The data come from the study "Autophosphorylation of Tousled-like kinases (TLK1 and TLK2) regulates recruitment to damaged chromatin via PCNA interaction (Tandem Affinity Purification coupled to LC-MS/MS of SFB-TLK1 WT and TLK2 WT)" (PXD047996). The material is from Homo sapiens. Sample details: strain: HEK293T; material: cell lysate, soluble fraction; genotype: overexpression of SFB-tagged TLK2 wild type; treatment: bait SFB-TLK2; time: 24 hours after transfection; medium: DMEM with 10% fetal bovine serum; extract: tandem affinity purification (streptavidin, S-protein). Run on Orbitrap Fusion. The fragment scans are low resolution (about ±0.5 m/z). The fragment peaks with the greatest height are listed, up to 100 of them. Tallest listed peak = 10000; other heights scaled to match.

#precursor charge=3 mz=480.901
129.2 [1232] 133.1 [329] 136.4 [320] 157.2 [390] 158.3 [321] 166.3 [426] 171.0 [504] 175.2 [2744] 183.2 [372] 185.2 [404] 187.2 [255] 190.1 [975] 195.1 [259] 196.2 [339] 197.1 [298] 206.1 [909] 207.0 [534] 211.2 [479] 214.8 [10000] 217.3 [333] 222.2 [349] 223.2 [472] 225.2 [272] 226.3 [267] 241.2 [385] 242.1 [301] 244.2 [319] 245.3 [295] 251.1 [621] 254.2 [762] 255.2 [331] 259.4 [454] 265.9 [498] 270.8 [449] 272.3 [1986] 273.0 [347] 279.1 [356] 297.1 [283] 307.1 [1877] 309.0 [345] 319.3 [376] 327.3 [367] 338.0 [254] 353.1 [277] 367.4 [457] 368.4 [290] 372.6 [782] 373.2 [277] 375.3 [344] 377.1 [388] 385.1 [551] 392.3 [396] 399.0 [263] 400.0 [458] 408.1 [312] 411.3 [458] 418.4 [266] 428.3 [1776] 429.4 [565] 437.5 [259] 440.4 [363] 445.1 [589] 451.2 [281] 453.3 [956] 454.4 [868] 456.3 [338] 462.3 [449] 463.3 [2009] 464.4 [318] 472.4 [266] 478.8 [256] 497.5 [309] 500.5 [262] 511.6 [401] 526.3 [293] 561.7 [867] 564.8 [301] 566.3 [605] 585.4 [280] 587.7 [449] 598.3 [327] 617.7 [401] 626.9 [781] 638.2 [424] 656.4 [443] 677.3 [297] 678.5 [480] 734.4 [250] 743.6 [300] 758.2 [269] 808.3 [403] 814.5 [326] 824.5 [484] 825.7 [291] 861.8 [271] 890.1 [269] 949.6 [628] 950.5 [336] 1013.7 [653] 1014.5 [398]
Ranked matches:
1. (ac)-M(ox)EELHSLDPRR (confidence 0.99)
Mods: acetylation on the N-terminus and oxidation on M1
Molecular formula: C59H97N19O21S
Theoretical neutral mass: 1439.6827 Da
Share of listed intensity explained: 33%
Protein match: Serine/threonine-protein kinase tousled-like 2 (TLK2, Q86UE8)
Position in protein: 2-12
Species: Homo sapiens
Observed mass: 1439.681 Da
Residues whose order the peaks leave open: E3-H5, P9-R10
Peaks accounted for:
* 214.8 = y3++
* 175.2 = y1
* 272.3 = y4++
* 428.3 = y3
* 190.1 = b1
* 561.7 = y9++
* 429.4 = y3 M+1
* 656.4 = y5
* 319.3 = b2
* 743.6 = y6